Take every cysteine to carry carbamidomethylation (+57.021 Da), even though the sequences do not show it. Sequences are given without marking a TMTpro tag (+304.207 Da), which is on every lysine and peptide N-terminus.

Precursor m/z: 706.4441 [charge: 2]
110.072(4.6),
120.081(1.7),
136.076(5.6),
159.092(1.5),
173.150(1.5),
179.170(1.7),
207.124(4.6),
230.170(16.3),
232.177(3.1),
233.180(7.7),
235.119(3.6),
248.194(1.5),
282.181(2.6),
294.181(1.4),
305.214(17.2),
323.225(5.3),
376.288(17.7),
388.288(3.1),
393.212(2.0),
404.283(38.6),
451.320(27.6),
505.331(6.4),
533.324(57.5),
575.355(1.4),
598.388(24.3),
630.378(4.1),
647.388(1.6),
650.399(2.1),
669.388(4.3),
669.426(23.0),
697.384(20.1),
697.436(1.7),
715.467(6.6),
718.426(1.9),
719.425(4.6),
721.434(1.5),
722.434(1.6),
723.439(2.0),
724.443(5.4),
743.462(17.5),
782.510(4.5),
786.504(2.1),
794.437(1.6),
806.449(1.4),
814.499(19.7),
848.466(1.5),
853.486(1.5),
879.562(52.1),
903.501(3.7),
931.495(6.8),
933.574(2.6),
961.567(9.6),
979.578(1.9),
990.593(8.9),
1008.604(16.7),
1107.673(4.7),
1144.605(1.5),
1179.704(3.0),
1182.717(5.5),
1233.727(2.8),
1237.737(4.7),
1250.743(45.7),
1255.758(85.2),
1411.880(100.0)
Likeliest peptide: VEPLAFK - very strong, 99%
Elemental formula: C55[13C]14H112N10[15N]4O16 | Monoisotopic mass: 1410.8732 Da | Precursor error: +0.3 ppm | Explained intensity: 62% | Bonds covered: 6 of 6 | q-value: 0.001 | Protein: Beta-hexosaminidase subunit alpha (HEXA, A0A9F5J5K2) | Protein's organism: Python bivittatus | Residues the ladder does not order: none
Explained peaks:
110.072(4.6) "?",
120.081(1.7) "imm F",
136.076(5.6) "?",
159.092(1.5) "?",
173.150(1.5) "?",
179.170(1.7) "?",
207.124(4.6) "?",
230.170(16.3) "?",
232.177(3.1) "?",
233.180(7.7) "?",
235.119(3.6) "?",
248.194(1.5) "?",
282.181(2.6) "internal-PLA",
294.181(1.4) "?",
305.214(17.2) "tag ion",
323.225(5.3) "?",
376.288(17.7) "a1",
388.288(3.1) "?",
393.212(2.0) "?",
404.283(38.6) "b1",
451.320(27.6) "y1",
505.331(6.4) "a2",
533.324(57.5) "b2",
575.355(1.4) "?",
598.388(24.3) "y2",
630.378(4.1) "b3",
647.388(1.6) "?",
650.399(2.1) "?",
669.388(4.3) "?",
669.426(23.0) "y3",
697.384(20.1) "?",
697.436(1.7) "p-H2O++",
715.467(6.6) "a4",
718.426(1.9) "?",
719.425(4.6) "?",
721.434(1.5) "?",
722.434(1.6) "?",
723.439(2.0) "?",
724.443(5.4) "?",
743.462(17.5) "b4",
782.510(4.5) "y4",
786.504(2.1) "a5",
794.437(1.6) "?",
806.449(1.4) "?",
814.499(19.7) "b5",
848.466(1.5) "?",
853.486(1.5) "?",
879.562(52.1) "y5",
903.501(3.7) "?",
931.495(6.8) "?",
933.574(2.6) "a6",
961.567(9.6) "b6",
979.578(1.9) "?",
990.593(8.9) "y6-H2O",
1008.604(16.7) "y6",
1107.673(4.7) "?",
1144.605(1.5) "?",
1179.704(3.0) "?",
1182.717(5.5) "?",
1233.727(2.8) "?",
1237.737(4.7) "?",
1250.743(45.7) "?",
1255.758(85.2) "?",
1411.880(100.0) "p"

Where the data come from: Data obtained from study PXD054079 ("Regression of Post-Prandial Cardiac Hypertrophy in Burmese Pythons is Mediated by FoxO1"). Sample species: Python bivittatus. Conditions of this sample: material: heart ventricle tissue; mixed: pooled feeding timepoints (TMT multiplex). Protease for the digest: trypsin. Instrument of acquisition: Q Exactive HF-X. Fragments with a clear isotope pattern were recalculated as singly charged ions.